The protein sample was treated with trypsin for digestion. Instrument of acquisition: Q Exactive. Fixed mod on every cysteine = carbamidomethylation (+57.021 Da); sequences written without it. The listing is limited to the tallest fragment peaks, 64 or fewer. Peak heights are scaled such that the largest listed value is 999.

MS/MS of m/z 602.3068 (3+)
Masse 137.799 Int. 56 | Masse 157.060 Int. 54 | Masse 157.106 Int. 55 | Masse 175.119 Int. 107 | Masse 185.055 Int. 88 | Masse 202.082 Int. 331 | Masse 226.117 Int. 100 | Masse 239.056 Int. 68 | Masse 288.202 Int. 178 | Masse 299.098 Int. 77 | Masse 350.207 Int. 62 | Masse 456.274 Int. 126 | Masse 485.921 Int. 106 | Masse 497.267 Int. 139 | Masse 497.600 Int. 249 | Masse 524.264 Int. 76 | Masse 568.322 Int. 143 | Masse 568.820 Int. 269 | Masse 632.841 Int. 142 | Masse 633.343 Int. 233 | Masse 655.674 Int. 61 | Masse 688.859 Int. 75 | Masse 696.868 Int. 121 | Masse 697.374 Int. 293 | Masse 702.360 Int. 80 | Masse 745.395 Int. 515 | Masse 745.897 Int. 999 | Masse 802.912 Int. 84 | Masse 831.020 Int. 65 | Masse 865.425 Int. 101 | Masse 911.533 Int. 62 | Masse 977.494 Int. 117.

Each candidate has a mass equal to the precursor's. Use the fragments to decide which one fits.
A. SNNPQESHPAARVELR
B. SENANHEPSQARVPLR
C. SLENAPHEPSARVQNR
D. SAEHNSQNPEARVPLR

Which one? A, SNNPQESHPAARVELR.

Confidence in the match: confident
Marked peaks: 175.119 [y1], 288.202 [y2], 911.533 [y8], 456.274 [y8++], 568.322 [y10++], 632.841 [y11++], 696.868 [y12++], 745.395 [y13++], 497.267 [y13+++], 202.082 [b2], 157.106 [y1-H2O], 185.055 [b2-NH3], 299.098 [b3-NH3], 497.600 [y13+++ isotope]